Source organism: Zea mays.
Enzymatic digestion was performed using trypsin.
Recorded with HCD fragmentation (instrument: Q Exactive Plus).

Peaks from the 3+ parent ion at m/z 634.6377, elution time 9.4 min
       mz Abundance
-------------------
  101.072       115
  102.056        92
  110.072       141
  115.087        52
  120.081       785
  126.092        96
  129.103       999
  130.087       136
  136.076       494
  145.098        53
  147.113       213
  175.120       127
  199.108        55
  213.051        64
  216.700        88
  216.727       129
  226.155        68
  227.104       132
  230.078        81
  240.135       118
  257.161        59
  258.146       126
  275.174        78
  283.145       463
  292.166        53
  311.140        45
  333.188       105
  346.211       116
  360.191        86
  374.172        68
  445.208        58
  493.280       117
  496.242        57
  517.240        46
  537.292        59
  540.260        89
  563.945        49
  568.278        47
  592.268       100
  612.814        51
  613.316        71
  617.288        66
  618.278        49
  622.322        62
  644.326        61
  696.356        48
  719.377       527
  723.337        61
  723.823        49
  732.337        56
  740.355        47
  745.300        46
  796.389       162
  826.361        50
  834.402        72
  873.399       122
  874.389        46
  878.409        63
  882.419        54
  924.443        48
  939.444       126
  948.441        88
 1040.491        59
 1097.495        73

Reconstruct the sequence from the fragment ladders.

Precursor m/z 634.6377, charge 3+, neutral mass 1900.891 Da.

In the y series, reading runs from the C-terminus and begins at water plus a proton (19.018):
y1 147.113: +128.095 = K
y2 275.174: +128.061 = Q
y3 346.211: +71.037 = A
y4 493.280: +147.069 = F
y5 622.322: +129.042 = E
y6 719.377: +97.055 = P
y7 834.402: +115.025 = D
y8 948.441: +114.039 = N
From the last y ion up to MH+: 953.46 = a stretch of undetermined residues

Here is the b series, read from the N-terminus and starting from a proton (1.007):
b2 311.140: +310.133 = a gap, perhaps F + Y
b4 568.278: +257.138 = a gap, perhaps E + K, or R + T
b6 826.361: +258.083 = maybe E + E

Joining the ladders at b 826.361 and y 948.441: 128.10 = K

Partial sequence: [310.133][257.138][258.083]KNDPEFAQK.

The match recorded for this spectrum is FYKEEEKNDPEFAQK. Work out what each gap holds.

FY accounts for the 310.133 gap (calc. 310.132).
KE accounts for the 257.138 gap (calc. 257.138).
EE accounts for the 258.083 gap (calc. 258.085).
The whole peptide comes to 1900.884 Da, against 1900.891 measured.

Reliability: 99%
Labelled peaks:
y1-H2O 129.103
imm F 120.081
y6 719.377
imm Y 136.076
a2 283.145
y1 147.113
y13^2+ 796.389
y1-NH3 130.087
internal PE 227.104
y2-NH3 258.146
y4 493.280
y3 346.211
imm Q 101.072
b9^2+ 592.268
imm E 102.056
y8 948.441
y6^2+ 360.191
internal ND 230.078
y2 275.174
y7 834.402
internal PEF 374.172
b14^2+ 878.409
y5 622.322
y12-H2O^2+ 723.337
y2-H2O 257.161
internal PEFA 445.208
y12^2+ 732.337
internal PE-CO 199.108
internal YK 292.166
b6 826.361
y12-NH3^2+ 723.823
b4 568.278
b2 311.140